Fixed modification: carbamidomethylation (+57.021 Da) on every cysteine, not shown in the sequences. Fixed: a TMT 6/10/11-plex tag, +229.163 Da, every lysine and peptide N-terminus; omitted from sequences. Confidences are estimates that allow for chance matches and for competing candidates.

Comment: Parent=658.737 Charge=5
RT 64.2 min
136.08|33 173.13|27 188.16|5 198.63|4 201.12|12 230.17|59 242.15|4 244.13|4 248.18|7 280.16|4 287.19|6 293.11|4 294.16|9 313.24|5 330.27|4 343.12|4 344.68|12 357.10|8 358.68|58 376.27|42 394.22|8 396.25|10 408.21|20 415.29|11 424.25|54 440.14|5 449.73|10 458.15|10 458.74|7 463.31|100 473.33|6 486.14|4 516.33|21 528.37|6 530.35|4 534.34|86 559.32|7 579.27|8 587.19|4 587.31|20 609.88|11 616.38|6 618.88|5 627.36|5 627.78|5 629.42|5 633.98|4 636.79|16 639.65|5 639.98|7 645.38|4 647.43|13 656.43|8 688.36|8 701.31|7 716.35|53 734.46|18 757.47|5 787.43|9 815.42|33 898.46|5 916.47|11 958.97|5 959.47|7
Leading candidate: GHYEVTGS[Phospho]DDETGKLQGSGVSLASK 0.90 or GHYEVT[Phospho]GSDDETGKLQGSGVSLASK 0.05
The site of the modification is ambiguous.
Modifications: phosphorylation on S8
Monoisotopic mass: 3288.6484 Da
Bond coverage: 11 of 24
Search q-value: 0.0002
From protein: Neuroblast differentiation-associated protein AHNAK (AHNAK, Q09666)
Protein positions: 5834-5858
Protein's organism: Homo sapiens
Precursor neutral mass: 3288.649 Da
Order not fixed by the main ion series: G7-V20
Annotation (first sequence): 136.08: imm Y | 173.13: internal-VT-CO | 201.12: internal-VT | 230.17: tag ion | 242.15: internal-LQ | 244.13: internal-SGV | 287.19: b1 | 293.11: internal-YE | 294.16: b3++ | 358.68: b4++ | 376.27: y1 | 396.25: a2 | 408.21: b5++ | 415.29: internal-GK | 424.25: b2 | 449.73: b6-H2O++ | 458.74: b6++ | 463.31: y2 | 516.33: y3-H2O | 528.37: internal-GKL | 534.34: y3 | 559.32: a3 | 579.27: b9-H3PO4++ | 587.31: b3 | 629.42: y4-H2O | 636.79: b10-H3PO4++ | 645.38: internal-ETGK | 647.43: y4 | 656.43: internal-GKLQ | 688.36: a4 | 701.31: b11-H3PO4++ | 716.35: b4 | 734.46: y5 | 787.43: a5 | 815.42: b5 | 898.46: b6-H2O | 916.47: b6 | 958.97: b14-H3PO4++ | 959.47: b14-H3PO4++ M+1

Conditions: Organism: Homo sapiens. Sample details: strain: KKU-213; material: biliary tract cancer cells; extract: IMAC phosphopeptide enrichment. Digested with trypsin. The peptides were measured on Q Exactive.